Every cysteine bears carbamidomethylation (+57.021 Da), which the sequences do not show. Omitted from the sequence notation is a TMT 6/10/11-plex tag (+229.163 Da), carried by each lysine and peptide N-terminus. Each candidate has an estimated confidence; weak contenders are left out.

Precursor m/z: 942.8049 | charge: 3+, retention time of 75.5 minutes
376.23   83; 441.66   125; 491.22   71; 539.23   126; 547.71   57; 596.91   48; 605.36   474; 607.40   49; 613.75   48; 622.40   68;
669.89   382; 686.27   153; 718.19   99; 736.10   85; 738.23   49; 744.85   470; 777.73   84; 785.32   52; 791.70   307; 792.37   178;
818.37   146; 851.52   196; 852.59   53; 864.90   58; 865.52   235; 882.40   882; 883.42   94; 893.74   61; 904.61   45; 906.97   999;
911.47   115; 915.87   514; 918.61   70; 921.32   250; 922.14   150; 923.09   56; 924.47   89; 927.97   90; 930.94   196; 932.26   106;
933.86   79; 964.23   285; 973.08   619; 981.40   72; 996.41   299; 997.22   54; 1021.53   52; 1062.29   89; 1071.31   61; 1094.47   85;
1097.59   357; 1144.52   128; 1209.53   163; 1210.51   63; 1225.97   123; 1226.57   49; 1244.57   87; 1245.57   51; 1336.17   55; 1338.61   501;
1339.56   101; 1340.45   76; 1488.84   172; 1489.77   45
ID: QWGHNELDEPFFTNPVM(+15.99)YK
Estimated probability: 0.99
Chemical formula: C125[13C]8H190N28[15N]2O36S
Error: +1.4 ppm
Intensity explained: 74%
Protein: 2-oxoadipate dehydrogenase complex component E1 (Dhtkd1, A2ATU0)
Precursor neutral mass: 2825.393 Da
Peak annotations:
376.23   83 y1; 441.66   125 y5^2; 491.22   71 b6^2; 539.23   126 y2; 547.71   57 b7^2; 596.91   48 ?; 605.36   474 b8^2; 607.40   49 ?; 613.75   48 ?; 622.40   68 ?;
669.89   382 b9^2; 686.27   153 y3; 718.19   99 b10^2; 736.10   85 ?; 738.23   49 b4; 744.85   470 y10^2; 777.73   84 ?; 785.32   52 y4; 791.70   307 b11^2; 792.37   178 ?;
818.37   146 ?; 851.52   196 ?; 852.59   53 ?; 864.90   58 ?; 865.52   235 b12^2; 882.40   882 y5; 883.42   94 y5 M+1; 893.74   61 ?; 904.61   45 ?; 906.97   999 b13-18^2;
911.47   115 ?; 915.87   514 b13^2; 918.61   70 ?; 921.32   250 ?; 922.14   150 ?; 923.09   56 ?; 924.47   89 ?; 927.97   90 ?; 930.94   196 ?; 932.26   106 ?;
933.86   79 ?; 964.23   285 ?; 973.08   619 b14^2; 981.40   72 b6; 996.41   299 y6; 997.22   54 y6 M+1; 1021.53   52 b15^2; 1062.29   89 ?; 1071.31   61 ?; 1094.47   85 b7;
1097.59   357 y7; 1144.52   128 b17^2; 1209.53   163 b8; 1210.51   63 b8 M+1; 1225.97   123 b18^2 or y18-18^2; 1226.57   49 ?; 1244.57   87 y8; 1245.57   51 y8 M+1; 1336.17   55 ?; 1338.61   501 b9;
1339.56   101 b9 M+1; 1340.45   76 ?; 1488.84   172 y10; 1489.77   45 y10 M+1

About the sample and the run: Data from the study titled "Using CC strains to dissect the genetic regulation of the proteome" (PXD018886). The sample analysed here came from Mus musculus. Experimental condition: material: liver; strain: Collaborative Cross inbred strains (mixed); mixed: 10 Collaborative Cross mice of both sexes plus pooled reference channel. The proteins underwent trypsin digestion. Setup: Orbitrap Fusion Lumos, CID. Low-resolution MS/MS; allow 0.5 m/z on fragment masses.